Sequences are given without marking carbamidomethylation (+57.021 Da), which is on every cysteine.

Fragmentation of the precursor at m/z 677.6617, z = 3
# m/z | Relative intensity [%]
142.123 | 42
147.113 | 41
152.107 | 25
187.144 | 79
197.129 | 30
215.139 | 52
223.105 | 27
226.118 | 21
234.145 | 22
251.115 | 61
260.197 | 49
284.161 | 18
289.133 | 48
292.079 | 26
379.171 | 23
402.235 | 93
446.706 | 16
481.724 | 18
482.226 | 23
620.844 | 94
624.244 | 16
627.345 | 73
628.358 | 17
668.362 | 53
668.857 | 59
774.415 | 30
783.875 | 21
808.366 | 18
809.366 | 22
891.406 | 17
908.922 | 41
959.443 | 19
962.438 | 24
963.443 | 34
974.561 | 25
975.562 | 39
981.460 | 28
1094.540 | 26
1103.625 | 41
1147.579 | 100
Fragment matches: 147.113: y1; 234.145: y2; 402.235: y4; 627.345: y6; 774.415: y7; 1147.579: y10; 783.875: y13(2+); 908.922: y15(2+); 959.443: y16(2+); 215.139: b2; 981.460: b8; 197.129: b2-H2O; 284.161: b3-H2O; 963.443: b8-H2O; 482.226: b8-H2O(2+); 187.144: a2; 226.118: int PQ; 289.133: int CK; 292.079: int MC
First choice: LTSYMCKPFEFPQPASK
Reliability: near certain, 99%
Mods: only the fixed ones
Molecular formula: C93H139N21O26S2
Mass error: -0.4 ppm
Backbone bonds with an ion: 10 of 16
From protein: DOMON domain-containing protein (NEMVEDRAFT_v1g93717, A7RU62)
Position in protein: 176-192
Taxon: Nematostella vectensis
Observed mass: 2029.963 Da
Residues the ladder does not order: S3-Y4, M5-K7, F9-E10, P12-Q13, P14-A15

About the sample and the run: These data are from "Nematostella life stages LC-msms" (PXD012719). Source species: Nematostella vectensis. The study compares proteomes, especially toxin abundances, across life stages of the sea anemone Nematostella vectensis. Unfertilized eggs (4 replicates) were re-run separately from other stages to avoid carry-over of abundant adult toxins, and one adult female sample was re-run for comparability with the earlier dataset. The peptides come from proteins digested with trypsin. Data were collected with HCD fragmentation on Q Exactive.